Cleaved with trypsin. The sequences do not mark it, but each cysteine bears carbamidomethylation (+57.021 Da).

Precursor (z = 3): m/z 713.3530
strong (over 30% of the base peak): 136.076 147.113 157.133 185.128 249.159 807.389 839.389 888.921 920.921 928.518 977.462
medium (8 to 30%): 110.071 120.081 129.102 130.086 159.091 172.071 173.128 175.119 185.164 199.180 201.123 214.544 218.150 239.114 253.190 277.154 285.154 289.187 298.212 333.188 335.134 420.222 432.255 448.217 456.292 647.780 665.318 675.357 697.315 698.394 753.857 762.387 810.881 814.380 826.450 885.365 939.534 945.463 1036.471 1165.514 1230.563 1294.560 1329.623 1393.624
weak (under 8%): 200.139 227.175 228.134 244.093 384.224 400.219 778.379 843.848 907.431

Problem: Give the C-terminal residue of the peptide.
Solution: K = lysine.

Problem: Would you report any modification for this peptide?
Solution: Affirmative: oxidation on M14.

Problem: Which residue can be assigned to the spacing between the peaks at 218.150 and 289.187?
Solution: Subtraction gives 71.037, which matches the residue mass of alanine (A) (71.037).

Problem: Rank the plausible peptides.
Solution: {"ALLYGNIVEEEEAM[Oxidation]RDAAK": "99%"}

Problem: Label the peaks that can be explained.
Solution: y1-H2O = 129.10, y1-NH3 = 130.09, Imm-Y = 136.08, y1 = 147.11, a2 = 157.13, GN internal = 172.07, b2 = 185.13, LL-CO internal = 199.18, y2-H2O = 200.14, y2-NH3 = 201.12, y2 = 218.15, LL internal = 227.18, NI internal = 228.13, LY-CO internal = 249.16, LY internal = 277.15, GNI internal = 285.15, y3 = 289.19, b3 = 298.21, YGN internal = 335.13, GNIV internal = 384.22, LYGN internal = 448.22, y11++ = 647.78, y12-CH4SO++ = 665.32, y12++ = 697.32, y13++ = 753.86, y7 = 778.38, y15-CH4SO++ = 807.39, y14++ = 810.88, y15++ = 839.39, y16-CH4SO++ = 888.92, y8 = 907.43, y16++ = 920.92, y17-CH4SO++ = 945.46, y17++ = 977.46, y9 = 1036.47, y10 = 1165.51, y11-CH4SO = 1230.56, y11 = 1294.56, y12-CH4SO = 1329.62, y12 = 1393.62

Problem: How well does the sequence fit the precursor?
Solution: Error in ppm: +0.5 (calculated m/z 713.3527).